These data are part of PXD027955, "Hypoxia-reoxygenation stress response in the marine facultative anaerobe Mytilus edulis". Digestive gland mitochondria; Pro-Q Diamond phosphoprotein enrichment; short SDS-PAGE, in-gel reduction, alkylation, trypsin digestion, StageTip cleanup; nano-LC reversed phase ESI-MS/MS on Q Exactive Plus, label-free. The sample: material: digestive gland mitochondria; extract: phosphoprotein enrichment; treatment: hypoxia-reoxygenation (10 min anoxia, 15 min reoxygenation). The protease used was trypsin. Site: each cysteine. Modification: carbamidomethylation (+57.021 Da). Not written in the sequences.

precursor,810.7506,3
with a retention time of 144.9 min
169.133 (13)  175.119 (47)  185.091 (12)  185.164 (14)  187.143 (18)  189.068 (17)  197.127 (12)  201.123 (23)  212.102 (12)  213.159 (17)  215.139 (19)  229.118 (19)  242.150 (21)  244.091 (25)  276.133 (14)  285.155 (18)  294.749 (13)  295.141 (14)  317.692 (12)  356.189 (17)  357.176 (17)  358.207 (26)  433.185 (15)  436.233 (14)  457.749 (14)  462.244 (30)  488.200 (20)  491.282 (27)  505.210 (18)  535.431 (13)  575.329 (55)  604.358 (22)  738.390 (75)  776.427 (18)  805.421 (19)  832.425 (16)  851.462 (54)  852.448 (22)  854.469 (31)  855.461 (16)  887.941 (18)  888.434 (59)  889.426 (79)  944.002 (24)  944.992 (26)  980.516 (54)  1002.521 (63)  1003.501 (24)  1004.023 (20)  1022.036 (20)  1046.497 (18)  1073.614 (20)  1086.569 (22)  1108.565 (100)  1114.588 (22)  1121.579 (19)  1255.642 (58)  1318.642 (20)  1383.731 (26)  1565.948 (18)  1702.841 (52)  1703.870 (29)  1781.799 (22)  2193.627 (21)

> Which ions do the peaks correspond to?
y1 at 175.119, y3 at 462.244, y4 at 575.329, y5 at 738.390, y6 at 851.462, y7 at 980.516, y8 at 1108.565, y9 at 1255.642, y10 at 1383.731, y13 at 1702.841, y15^2+ at 944.002, y17^2+ at 1022.036, y20^2+ at 1121.579, b2 at 189.068, internal LAG at 242.150, internal AGF at 276.133, internal GAGV at 285.155, internal LYIT at 491.282

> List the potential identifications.
GMAGAGVLAGFDKFQELYITWR, probability 99%

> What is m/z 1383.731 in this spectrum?
The peak at m/z 1383.731 comes from y10, that is, the last 10 residues (KFQELYITWR), charge 1+.

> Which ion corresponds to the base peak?
mz=1108.565; ion=y8; description=the last 8 residues (QELYITWR), charge 1+

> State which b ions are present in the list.
b2.